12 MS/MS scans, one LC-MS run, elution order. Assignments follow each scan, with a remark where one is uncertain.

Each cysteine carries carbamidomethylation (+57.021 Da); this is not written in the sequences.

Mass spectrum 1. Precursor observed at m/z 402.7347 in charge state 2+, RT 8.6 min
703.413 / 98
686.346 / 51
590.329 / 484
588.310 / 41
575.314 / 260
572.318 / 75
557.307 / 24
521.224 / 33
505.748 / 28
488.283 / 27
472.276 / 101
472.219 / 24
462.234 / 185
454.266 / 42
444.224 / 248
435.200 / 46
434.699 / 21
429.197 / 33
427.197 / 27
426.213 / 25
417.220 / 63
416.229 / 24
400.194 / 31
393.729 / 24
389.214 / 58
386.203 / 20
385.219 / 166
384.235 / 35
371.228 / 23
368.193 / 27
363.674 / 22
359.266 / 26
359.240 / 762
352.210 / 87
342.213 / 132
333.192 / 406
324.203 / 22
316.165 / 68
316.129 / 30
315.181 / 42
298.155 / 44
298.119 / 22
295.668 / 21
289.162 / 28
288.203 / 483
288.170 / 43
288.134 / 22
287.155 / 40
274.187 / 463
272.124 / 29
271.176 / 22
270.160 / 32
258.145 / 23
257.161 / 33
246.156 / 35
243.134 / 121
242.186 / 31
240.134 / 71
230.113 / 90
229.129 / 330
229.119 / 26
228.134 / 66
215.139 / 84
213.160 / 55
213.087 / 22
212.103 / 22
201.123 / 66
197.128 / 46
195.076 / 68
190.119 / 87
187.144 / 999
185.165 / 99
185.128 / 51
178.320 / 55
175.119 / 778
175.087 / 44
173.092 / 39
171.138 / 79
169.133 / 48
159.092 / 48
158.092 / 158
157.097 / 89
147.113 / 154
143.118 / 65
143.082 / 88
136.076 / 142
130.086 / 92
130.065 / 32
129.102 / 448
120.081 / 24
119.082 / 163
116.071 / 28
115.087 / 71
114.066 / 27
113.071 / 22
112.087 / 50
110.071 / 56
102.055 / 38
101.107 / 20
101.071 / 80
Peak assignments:
147.113 → y1 +K
333.192 → y2 +W
703.413 → y6
352.210 → y6++
201.123 → b2 +TV
258.145 → b3 +G
472.276 → b5 +TL
129.102 → y1-H2O
130.086 → y1-NH3
315.181 → y2-H2O
316.165 → y2-NH3
240.134 → b3-H2O
454.266 → b5-H2O
393.729 → precursor-H2O++
101.107 → K immonium
159.092 → W immonium
Proposed peptide: TVGTLWK
Confidence: possible

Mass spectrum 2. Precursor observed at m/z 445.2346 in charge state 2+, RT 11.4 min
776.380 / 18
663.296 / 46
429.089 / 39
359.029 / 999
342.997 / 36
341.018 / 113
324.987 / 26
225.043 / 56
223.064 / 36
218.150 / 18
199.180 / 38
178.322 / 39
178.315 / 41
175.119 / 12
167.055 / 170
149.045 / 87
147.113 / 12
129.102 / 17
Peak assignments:
147.113 → y1 +K
218.150 → y2 +A
663.296 → y6
776.380 → y7 +L
129.102 → y1-H2O
199.180 → a2
Proposed peptide: LLNSEDAK
Confidence: probable
PTMs: none
Formula: C37H64N10O15
Error: -0.7 ppm

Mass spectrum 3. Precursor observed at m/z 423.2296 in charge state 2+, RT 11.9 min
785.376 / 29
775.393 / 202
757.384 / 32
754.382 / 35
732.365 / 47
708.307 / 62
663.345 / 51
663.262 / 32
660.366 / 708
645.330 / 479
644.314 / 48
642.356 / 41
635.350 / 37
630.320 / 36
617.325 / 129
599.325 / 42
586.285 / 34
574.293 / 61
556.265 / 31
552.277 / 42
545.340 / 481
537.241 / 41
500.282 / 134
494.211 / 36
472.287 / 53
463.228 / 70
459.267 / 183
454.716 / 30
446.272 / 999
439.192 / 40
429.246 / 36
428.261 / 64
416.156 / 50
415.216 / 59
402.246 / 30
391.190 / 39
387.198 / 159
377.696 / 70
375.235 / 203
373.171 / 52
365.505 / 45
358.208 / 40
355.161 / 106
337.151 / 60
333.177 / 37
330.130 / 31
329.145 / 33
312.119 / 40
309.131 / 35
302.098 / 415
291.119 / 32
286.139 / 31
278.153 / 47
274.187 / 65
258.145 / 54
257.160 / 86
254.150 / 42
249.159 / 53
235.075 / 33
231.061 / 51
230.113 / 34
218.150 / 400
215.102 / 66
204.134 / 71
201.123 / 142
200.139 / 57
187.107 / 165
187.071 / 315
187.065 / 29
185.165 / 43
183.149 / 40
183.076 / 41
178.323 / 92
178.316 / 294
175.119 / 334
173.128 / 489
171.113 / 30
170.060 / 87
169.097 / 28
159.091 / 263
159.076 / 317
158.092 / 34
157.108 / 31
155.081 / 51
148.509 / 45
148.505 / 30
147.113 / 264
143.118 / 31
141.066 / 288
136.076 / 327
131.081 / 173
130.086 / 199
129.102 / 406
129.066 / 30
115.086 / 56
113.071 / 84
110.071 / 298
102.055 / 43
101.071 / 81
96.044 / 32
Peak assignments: nothing assigned
Proposed peptide: no reliable match

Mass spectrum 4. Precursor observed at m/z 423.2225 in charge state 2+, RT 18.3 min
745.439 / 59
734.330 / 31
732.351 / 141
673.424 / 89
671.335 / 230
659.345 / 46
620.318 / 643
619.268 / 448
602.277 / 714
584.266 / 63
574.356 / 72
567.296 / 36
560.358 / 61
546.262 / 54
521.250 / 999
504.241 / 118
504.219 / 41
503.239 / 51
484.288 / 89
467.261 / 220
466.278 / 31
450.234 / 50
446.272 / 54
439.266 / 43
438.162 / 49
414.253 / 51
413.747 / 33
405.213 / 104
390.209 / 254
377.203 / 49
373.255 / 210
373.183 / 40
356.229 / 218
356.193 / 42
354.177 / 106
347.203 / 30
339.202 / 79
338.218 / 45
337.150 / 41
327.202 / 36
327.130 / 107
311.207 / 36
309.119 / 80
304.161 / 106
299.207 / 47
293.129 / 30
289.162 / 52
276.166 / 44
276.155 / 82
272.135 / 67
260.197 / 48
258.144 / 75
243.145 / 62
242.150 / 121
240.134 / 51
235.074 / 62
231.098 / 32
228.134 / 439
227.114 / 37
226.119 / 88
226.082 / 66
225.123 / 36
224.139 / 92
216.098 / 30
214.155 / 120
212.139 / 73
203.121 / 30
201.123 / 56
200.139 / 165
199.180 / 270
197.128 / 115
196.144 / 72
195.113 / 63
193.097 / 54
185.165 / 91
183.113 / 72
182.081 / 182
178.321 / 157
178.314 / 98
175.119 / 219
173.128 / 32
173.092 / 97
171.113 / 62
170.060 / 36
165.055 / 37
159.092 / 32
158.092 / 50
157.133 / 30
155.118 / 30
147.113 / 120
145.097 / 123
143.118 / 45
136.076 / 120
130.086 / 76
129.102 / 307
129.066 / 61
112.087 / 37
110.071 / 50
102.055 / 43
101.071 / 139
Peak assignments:
175.119 → y1 +R
304.161 → y2 +E
504.241 → y4 +AE
619.268 → y5 +D
732.351 → y6 +L
158.092 → y1-NH3
199.180 → a2
102.055 → E immonium
112.087 → R-NH3 immonium
Proposed peptide: LLDAEER
Confidence: likely

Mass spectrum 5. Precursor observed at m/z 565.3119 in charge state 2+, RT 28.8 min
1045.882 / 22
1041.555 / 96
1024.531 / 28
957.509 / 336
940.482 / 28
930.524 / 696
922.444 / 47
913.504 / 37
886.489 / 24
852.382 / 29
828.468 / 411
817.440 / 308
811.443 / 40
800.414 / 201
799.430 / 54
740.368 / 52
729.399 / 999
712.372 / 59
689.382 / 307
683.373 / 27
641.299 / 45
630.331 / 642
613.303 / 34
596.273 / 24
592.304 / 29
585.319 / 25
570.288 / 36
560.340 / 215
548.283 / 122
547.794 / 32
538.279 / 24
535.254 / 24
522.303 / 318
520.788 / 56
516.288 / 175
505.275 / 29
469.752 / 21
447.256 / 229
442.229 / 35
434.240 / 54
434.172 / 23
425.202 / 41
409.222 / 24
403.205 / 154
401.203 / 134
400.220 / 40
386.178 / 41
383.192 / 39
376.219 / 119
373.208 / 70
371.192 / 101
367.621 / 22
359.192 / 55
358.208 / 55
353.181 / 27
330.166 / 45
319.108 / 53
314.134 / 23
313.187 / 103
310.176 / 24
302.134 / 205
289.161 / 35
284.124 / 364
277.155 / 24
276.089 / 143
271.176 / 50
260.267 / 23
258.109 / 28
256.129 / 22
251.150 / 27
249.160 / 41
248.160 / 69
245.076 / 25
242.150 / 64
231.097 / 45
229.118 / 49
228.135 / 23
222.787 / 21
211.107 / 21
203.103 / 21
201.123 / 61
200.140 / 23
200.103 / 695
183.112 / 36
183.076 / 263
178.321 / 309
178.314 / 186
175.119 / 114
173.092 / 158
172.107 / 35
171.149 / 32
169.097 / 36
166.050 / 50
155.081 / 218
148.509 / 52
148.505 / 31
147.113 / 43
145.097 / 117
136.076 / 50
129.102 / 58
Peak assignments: nothing assigned
Proposed peptide: unassigned

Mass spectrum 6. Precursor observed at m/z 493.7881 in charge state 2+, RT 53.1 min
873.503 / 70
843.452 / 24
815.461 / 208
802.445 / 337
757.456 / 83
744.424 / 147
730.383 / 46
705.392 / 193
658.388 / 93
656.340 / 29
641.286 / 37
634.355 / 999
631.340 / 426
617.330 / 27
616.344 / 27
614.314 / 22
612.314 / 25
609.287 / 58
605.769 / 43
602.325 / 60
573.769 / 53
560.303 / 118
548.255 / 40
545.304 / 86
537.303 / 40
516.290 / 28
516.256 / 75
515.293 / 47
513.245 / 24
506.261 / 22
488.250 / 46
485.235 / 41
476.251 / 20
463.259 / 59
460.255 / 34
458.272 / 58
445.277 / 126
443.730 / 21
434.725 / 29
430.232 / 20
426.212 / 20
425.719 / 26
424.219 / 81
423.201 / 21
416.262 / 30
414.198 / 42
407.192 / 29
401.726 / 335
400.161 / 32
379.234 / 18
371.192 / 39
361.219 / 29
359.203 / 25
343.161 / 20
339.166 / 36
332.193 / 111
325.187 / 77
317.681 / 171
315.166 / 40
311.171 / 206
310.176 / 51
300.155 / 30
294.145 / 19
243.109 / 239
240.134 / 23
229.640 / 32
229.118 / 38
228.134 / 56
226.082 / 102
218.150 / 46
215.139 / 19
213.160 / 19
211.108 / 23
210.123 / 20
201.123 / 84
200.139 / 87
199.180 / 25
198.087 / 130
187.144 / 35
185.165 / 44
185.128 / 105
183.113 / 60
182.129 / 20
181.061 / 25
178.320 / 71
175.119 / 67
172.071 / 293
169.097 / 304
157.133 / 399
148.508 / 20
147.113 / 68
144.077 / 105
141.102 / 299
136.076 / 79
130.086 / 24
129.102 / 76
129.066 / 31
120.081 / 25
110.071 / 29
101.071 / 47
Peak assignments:
147.113 → y1 +K
310.176 → y2 +Y
424.219 → y3 +N
537.303 → y4 +L
634.355 → y5 +P
317.681 → y5++
705.392 → y6 +A
802.445 → y7 +P
401.726 → y7++
458.272 → y8++ +I
185.128 → b2 +AI
129.102 → y1-H2O
130.086 → y1-NH3
407.192 → y3-NH3
617.330 → y5-NH3
157.133 → a2
325.187 → internal PLN
379.234 → internal IPAP
488.250 → internal PLNY
656.340 → internal PAPLNY
136.076 → Y immonium
Proposed peptide: AIPAPLNYK
Confidence: confident
PTMs: none
Formula: C47H75N11O12
Error: +2.0 ppm

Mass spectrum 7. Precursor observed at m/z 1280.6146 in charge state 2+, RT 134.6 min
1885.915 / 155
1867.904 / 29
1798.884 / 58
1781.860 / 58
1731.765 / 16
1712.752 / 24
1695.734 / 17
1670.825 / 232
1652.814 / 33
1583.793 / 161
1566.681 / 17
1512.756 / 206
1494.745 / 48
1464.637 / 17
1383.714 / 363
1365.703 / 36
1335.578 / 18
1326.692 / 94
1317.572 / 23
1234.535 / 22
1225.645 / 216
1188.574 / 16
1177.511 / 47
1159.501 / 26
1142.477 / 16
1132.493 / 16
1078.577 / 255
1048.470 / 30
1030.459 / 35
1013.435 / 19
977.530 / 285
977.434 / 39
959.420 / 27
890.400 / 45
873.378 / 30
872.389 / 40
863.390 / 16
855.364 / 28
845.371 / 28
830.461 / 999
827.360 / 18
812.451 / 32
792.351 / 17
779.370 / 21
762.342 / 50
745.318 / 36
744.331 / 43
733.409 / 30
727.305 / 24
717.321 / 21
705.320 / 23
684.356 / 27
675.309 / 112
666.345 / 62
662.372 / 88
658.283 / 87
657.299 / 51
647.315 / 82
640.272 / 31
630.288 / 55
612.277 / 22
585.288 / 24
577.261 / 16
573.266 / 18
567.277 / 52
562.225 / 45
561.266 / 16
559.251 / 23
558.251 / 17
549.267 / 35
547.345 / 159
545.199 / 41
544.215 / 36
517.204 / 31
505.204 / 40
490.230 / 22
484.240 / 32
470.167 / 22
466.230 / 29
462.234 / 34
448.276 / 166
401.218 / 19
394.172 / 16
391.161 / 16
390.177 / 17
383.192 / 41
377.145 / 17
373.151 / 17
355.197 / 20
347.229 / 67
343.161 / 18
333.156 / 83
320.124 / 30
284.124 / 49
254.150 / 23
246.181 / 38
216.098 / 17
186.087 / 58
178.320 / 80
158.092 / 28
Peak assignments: nothing assigned
Proposed peptide: not identified

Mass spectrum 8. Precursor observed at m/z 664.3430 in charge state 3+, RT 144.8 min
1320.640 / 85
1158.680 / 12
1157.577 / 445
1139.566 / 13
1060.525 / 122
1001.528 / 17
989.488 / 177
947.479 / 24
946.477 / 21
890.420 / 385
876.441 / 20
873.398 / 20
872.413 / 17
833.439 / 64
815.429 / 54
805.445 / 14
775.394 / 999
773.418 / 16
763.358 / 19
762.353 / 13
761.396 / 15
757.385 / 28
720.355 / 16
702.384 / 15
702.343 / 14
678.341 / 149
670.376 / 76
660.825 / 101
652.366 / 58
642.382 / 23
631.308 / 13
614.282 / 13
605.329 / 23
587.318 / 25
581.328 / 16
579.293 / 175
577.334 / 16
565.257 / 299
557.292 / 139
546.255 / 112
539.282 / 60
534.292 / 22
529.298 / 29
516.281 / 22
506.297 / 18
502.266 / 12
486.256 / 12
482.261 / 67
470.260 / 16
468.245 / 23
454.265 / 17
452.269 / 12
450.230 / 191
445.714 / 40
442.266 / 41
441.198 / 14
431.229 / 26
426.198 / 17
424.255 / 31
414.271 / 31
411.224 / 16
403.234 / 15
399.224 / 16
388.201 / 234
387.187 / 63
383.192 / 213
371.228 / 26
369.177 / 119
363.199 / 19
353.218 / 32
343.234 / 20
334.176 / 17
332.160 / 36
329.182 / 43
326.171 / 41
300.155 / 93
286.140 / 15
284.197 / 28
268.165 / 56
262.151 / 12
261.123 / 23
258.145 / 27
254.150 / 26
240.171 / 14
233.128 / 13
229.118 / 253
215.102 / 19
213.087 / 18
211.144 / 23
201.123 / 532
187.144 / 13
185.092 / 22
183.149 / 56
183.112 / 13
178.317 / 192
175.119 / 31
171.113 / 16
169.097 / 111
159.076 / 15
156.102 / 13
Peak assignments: nothing assigned
Proposed peptide: unknown
Some peaks fit a peptide that may have been co-isolated: DIASLGIYPAVDPLDSTSR [z=3] - y1 175.119, b2 229.118, y2 262.151, b3 300.155, y3 363.199, b4 387.187, y4 450.230, b6 557.292, y5 565.257, b7 670.376, y6 678.341, y7 775.394, b8 833.439, y8 890.420, y9 989.488, b10 1001.528, y10 1060.525, y11 1157.577, y12 1320.640

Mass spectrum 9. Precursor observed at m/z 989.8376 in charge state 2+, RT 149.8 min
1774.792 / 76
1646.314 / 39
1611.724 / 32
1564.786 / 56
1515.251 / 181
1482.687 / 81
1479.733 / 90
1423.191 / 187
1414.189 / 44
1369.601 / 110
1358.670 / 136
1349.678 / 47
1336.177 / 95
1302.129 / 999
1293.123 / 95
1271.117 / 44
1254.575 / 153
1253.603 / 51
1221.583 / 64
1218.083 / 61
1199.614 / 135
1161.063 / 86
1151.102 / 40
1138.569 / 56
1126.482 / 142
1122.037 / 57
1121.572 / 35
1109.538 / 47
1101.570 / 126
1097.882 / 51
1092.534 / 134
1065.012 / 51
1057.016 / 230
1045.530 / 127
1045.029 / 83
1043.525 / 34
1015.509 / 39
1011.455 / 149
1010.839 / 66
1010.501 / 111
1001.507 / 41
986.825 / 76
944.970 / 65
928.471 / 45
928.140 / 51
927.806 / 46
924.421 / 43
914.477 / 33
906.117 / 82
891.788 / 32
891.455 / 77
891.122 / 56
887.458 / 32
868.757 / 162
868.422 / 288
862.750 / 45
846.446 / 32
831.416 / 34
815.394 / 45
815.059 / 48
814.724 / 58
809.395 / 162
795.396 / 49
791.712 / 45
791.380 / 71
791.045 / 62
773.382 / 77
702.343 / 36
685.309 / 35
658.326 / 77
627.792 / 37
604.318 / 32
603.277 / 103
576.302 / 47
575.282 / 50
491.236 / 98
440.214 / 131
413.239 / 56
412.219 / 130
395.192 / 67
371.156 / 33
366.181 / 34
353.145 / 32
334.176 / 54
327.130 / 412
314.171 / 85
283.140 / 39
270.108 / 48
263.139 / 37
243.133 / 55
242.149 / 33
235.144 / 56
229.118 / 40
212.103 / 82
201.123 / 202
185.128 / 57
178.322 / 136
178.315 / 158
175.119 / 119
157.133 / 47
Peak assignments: nothing assigned
Proposed peptide: no confident match
Some peaks fit a peptide that may have been co-isolated: DLPNDIYVAIEIPANHAPIKYEIDKDSDCLFVDR [z=4] - y1 175.119, b2 229.118, b4 440.214, y6 809.395, y7 924.421, y8 1011.455, y9 1126.482, y10 1254.575, y11 1369.601, y12 1482.687, y13 1611.724, y14 1774.792

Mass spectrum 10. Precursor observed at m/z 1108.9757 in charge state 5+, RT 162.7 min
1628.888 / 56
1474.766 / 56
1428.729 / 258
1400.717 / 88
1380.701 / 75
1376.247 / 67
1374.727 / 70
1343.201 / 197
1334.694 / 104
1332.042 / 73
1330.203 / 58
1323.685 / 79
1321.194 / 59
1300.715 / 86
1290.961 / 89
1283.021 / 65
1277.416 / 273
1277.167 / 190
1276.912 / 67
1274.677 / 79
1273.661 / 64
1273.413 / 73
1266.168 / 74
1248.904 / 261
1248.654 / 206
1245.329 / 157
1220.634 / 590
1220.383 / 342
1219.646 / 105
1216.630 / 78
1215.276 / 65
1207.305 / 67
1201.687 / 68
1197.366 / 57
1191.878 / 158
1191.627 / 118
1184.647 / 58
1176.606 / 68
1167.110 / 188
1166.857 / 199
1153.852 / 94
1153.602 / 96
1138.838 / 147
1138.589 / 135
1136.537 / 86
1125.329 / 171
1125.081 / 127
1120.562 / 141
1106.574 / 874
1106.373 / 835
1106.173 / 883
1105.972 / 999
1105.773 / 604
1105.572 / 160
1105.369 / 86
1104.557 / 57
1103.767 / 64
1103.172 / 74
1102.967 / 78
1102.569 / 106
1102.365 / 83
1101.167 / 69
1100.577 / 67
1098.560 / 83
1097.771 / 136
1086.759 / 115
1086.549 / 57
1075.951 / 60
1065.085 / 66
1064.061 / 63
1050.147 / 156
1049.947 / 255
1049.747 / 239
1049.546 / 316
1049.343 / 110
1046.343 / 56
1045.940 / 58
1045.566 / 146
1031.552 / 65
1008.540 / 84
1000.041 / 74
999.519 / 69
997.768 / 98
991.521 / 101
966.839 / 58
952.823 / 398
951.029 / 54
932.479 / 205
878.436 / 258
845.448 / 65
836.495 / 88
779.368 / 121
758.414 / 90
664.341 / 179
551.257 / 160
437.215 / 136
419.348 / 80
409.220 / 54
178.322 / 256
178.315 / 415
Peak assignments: nothing assigned
Proposed peptide: no confident match

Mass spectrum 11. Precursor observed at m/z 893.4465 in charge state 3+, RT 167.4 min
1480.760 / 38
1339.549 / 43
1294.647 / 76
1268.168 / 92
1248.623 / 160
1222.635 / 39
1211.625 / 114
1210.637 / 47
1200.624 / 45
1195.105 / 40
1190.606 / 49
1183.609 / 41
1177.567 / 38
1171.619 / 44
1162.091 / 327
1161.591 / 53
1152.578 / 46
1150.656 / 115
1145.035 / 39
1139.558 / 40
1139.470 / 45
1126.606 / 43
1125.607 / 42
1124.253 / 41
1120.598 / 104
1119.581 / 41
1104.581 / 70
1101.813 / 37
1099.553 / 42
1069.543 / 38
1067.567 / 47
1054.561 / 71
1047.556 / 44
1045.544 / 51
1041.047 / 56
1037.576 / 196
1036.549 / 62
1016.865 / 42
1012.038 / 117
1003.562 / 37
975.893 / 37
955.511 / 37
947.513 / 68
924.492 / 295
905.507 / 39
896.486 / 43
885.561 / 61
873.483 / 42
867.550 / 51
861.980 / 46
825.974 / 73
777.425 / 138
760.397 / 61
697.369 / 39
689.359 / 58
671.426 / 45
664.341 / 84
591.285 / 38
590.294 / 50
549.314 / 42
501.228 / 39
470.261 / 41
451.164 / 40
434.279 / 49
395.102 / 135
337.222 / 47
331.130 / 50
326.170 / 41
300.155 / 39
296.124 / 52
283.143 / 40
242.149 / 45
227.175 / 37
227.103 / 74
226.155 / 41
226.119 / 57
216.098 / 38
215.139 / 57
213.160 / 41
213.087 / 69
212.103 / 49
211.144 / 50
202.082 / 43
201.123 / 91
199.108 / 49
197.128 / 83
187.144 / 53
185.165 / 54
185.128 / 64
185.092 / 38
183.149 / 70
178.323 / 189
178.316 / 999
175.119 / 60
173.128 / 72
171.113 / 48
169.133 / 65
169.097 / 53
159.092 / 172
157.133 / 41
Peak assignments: nothing assigned
Proposed peptide: unknown

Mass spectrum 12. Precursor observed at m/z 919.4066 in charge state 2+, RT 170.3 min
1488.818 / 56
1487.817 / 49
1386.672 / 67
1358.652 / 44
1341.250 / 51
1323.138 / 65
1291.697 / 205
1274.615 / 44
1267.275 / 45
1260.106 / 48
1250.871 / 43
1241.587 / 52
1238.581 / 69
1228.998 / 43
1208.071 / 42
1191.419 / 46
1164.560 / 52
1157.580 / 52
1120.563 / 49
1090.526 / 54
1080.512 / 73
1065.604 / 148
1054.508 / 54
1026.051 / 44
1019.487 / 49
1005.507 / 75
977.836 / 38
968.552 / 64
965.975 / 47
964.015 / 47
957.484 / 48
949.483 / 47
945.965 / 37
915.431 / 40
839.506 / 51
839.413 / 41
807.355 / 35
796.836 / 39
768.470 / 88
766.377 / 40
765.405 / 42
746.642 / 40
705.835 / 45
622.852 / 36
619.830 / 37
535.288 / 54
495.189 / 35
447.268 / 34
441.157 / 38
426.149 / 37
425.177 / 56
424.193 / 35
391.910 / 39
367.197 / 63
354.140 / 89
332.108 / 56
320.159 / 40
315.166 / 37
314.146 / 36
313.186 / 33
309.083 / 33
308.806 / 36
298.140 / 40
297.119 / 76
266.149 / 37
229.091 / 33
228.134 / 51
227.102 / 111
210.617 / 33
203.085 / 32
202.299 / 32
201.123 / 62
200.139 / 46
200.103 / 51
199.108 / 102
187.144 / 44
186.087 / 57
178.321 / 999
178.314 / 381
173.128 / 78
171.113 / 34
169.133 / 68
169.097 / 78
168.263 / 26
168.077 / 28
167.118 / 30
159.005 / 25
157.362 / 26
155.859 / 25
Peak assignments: nothing assigned
Proposed peptide: no peptide assigned

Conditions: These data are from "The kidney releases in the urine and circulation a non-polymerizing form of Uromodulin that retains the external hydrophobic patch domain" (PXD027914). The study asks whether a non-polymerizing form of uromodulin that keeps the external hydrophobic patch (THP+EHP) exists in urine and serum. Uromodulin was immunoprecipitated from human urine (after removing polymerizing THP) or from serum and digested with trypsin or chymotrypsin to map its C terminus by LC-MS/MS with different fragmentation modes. Proteins were digested with trypsin. Note that fragmentation was by HCD.